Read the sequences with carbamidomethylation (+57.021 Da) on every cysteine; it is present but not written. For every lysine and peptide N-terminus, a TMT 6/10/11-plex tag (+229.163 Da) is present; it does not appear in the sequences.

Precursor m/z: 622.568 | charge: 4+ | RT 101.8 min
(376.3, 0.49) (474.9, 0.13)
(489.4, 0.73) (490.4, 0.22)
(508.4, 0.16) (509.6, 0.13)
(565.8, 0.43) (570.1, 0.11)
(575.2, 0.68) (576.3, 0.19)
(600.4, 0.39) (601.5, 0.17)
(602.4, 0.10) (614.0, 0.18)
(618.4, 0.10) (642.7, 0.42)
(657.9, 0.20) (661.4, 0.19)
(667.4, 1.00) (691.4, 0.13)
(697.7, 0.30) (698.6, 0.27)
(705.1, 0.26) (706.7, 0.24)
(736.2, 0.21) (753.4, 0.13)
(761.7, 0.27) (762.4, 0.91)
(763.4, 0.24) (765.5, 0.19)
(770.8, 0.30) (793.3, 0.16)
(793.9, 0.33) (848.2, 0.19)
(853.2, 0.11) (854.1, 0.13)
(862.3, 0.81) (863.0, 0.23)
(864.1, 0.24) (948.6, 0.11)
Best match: SLTCAWQQHEDHFELK
Posterior probability: 0.99
Calculated mass: 2486.2418 Da
Matched intensity: 59%
Bonds covered: 11 of 15
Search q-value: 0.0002
Source protein: Trimethyllysine dioxygenase, mitochondrial (TMLHE, Q9NVH6)
Protein positions: 48-63
Observed mass: 2486.243 Da
Stretches of unproven order: S1-C4, H9-E10
Interpreted peaks: 667.4 -> b14 3+, 762.4 -> b5, 862.3 -> b12 2+, 489.4 -> y2, 575.2 -> b12 3+, 376.3 -> y1, 642.7 -> y8 2+, 770.8 -> y10 2+, 763.4 -> b5 isotope, 706.7 -> y9 2+, 490.4 -> y2 isotope, 736.2 -> b10 2+, 765.5 -> y4, 793.3 -> b11 2+, 691.4 -> b4, 948.6 -> b6, 618.4 -> y3

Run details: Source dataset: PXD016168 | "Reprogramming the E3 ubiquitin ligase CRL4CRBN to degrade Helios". Sample species: Homo sapiens. Experimental condition: run type: fraction series; strain: Jurkat; material: cells; health: T-cell acute lymphoblastic leukemia cell line; time: 4 hours; tmt channels: vehicle (DMSO) x3, ALV1 1 µM, ALV2 1 µM; fraction: 22. Protease: trypsin. Setup: Orbitrap Fusion Lumos, CID. MS2 resolution: low (0.5 m/z tolerance).